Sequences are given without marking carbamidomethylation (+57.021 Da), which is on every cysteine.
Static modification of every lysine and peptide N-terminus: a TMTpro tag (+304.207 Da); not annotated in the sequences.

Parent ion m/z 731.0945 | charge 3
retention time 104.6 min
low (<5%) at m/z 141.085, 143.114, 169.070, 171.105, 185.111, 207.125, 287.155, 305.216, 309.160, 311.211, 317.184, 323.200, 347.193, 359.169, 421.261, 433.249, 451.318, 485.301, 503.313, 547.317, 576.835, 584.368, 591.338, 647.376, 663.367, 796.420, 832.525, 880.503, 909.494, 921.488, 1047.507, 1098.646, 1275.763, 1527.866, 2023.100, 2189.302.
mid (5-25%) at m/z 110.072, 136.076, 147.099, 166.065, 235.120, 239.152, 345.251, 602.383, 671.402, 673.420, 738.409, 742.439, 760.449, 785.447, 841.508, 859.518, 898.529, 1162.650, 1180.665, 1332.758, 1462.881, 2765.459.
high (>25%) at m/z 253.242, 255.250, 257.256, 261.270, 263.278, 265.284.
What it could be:
#1 PTVASVPHSIINGYK (99%)
Modifications: only the fixed ones; Mass error: -1.9 ppm; Observed mass: 2190.262 Da; Peptide ends: one end was not made by the enzyme
Fragment ions:
b5: 760.45
Imm-H: 110.07
b5-H2O: 742.44
b6: 859.52
b9: 1180.67
y4: 785.45
b4: 673.42
b3: 602.38
b6-H2O: 841.51
y5: 898.53
y3: 671.40
b9-H2O: 1162.65
y9: 1332.76
Imm-Y: 136.08
b3-H2O: 584.37
b2: 503.31
b8++: 547.32
b2-H2O: 485.30
y1: 451.32
y7: 1098.65
cleaved tag: 305.22
b10++: 647.38

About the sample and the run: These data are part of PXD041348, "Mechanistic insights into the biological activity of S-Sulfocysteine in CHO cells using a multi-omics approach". The sample originates from Cricetulus griseus. Conditions of this sample: run type: fraction series; strain: CHO-K1 GS; material: cells; extract: tryptic peptides, high pH reversed-phase fraction; fraction: fraction 4. Digestion enzyme: trypsin. Spectra were acquired on timsTOF Pro.